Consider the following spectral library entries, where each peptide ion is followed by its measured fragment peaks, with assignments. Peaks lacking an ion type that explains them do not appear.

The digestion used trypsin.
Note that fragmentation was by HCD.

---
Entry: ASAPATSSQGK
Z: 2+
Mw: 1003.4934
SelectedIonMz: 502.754
mz_array: [129.102, 130.086, 131.082, 141.066, 141.102, 147.113, 159.077, 169.097, 204.135, 212.103, 230.114, 240.136, 270.145, 314.183, 315.167, 379.195, 388.201, 419.223, 423.722, 506.258, 607.305, 660.326, 678.342, 775.395, 846.432, 933.472]
intensity_array: [21, 8, 7, 16, 29, 14, 12, 24, 6, 32, 3, 5, 5, 3, 2, 24, 100, 8, 10, 14, 46, 3, 43, 74, 8, 3]
ion: ["y1-H2O", "y1-NH3", "a2", "b2-H2O", "int AP-CO", "y1", "b2", "int AP", "y2", "b3-H2O", "b3", "int APA", "int PAT", "y3-H2O", "y3-NH3", "y8-H2O(2+)", "y8(2+)", "y4", "y9(2+)", "y5", "y6", "y7-H2O", "y7", "y8", "y9", "y10"]
Match confidence: 0.99

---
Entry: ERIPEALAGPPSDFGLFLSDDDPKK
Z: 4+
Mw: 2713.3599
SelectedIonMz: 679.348
mz_array: [120.081, 129.102, 147.113, 242.151, 314.171, 348.688, 372.261, 397.174, 405.229, 459.228, 625.331, 668.370, 696.368, 804.373, 809.455, 852.497, 880.487, 889.440, 917.459, 917.943, 918.453, 937.511, 1064.521, 1234.638, 1680.816]
intensity_array: [89, 62, 25, 16, 79, 16, 59, 12, 19, 12, 33, 12, 100, 46, 49, 12, 24, 67, 27, 18, 33, 45, 26, 16, 18]
ion: ["immonium F", "y1-H2O", "y1", "int LAG", "int EAL", "b6(2+)", "y3", "int PPSD", "b7(2+)", "y8(2+)", "b5", "a6", "b6", "y7", "b7", "a8", "b8", "y16(2+)", "y8", "y17(2+)", "y17(2+) iso1", "b9", "y9", "y11", "y15"]
Match confidence: 0.98

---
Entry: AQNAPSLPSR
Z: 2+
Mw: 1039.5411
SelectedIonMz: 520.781
mz_array: [158.093, 169.097, 172.108, 175.119, 183.077, 185.092, 186.087, 200.103, 201.124, 243.109, 297.119, 314.146, 328.690, 342.178, 359.204, 368.156, 472.289, 559.316, 639.351, 656.373, 727.411, 824.429, 841.454, 952.488]
intensity_array: [7, 3, 3, 15, 22, 3, 5, 47, 5, 3, 10, 23, 8, 7, 16, 3, 5, 8, 3, 100, 19, 8, 62, 5]
ion: ["y1-NH3", "int AP", "a2", "y1", "b2-NH3", "int PS", "int NA", "b2", "int SL", "int QN", "b3-NH3", "b3", "y6(2+)", "y3-NH3", "y3", "b4-NH3", "y4", "y5", "y6-NH3", "y6", "y7", "y8-NH3", "y8", "y9-NH3"]
Match confidence: 0.99

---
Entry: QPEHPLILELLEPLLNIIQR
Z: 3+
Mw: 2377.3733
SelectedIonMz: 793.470
mz_array: [175.119, 183.149, 199.181, 211.144, 215.139, 227.176, 242.151, 243.133, 303.179, 324.229, 342.682, 343.173, 356.217, 399.221, 416.261, 438.275, 455.765, 456.255, 474.208, 475.192, 483.808, 520.283, 551.355, 576.822, 585.830, 643.389, 684.348, 685.332, 702.349, 756.474, 797.438, 798.416, 815.437, 869.563, 910.513, 911.496, 928.528, 966.610, 1039.564, 1040.548, 1057.572, 1078.636, 1095.654, 1152.642, 1153.638, 1170.650, 1208.744, 1266.726, 1395.761, 1412.774]
intensity_array: [13, 12, 5, 8, 5, 4, 3, 11, 6, 4, 2, 2, 7, 7, 5, 4, 3, 5, 2, 5, 16, 25, 2, 8, 5, 19, 3, 7, 2, 19, 4, 19, 4, 8, 3, 10, 3, 100, 8, 21, 12, 2, 23, 4, 13, 7, 8, 3, 5, 3]
ion: ["y1", "int PL-CO", "int LI-CO", "int PL", "int LE-CO", "int LI", "int IQ", "int LE", "y2", "int PLI", "b6-H2O(2+)", "b6-NH3(2+)", "int ILE", "b7-H2O(2+)", "y3", "int PLLN", "b8-H2O(2+)", "b8-NH3(2+)", "b4-H2O", "b4-NH3", "y8(2+)", "b9-H2O(2+)", "int PLLNI", "b10-H2O(2+)", "b10(2+)", "y5", "b6-H2O", "b6-NH3", "b6", "y6", "b7-H2O", "b7-NH3", "b7", "y7", "b8-H2O", "b8-NH3", "b8", "y8", "b9-H2O", "b9-NH3", "b9", "y9-NH3", "y9", "b10-H2O", "b10-NH3", "b10", "y10", "b11-NH3", "b12-NH3", "b12"]
Match confidence: 0.99